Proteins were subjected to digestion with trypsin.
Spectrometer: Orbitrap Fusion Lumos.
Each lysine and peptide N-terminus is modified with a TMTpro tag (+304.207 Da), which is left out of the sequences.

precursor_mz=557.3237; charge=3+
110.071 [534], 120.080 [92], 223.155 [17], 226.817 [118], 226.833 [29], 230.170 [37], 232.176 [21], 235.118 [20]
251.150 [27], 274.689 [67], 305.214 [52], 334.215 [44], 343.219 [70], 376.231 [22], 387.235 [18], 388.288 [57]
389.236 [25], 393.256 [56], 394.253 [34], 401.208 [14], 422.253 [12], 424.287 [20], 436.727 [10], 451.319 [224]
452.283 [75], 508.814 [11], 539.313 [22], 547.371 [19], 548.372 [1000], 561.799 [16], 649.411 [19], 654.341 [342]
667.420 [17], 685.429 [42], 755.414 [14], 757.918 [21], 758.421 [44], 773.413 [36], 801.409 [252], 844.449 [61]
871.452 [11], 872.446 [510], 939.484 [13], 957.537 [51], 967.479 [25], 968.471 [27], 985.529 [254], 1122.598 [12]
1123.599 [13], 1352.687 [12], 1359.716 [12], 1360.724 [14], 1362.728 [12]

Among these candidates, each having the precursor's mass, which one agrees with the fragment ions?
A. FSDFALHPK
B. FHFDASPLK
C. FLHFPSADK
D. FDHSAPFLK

Candidate A: FSDFALHPK. b and y ions matched: 14 for A, 2 for B, 2 for C and 2 for D.

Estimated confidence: 0.99
Fragment annotation: [(110.07, "immonium H"), (120.08, "immonium F"), (223.16, "int(LH-CO)"), (235.12, "int(HP)"), (251.15, "int(LH)"), (274.69, "y2 2+"), (305.21, "intact tag"), (343.22, "y3 2+"), (424.29, "a1"), (451.32, "y1"), (452.28, "b1"), (508.81, "y6 2+"), (539.31, "b2"), (548.37, "y2"), (561.80, "b7 2+"), (654.34, "b3"), (667.42, "y3-H2O"), (685.43, "y3"), (773.41, "a4"), (801.41, "b4"), (844.45, "a5"), (872.45, "b5"), (957.54, "a6"), (985.53, "b6"), (1122.60, "b7"), (1123.60, "b7 isotope")]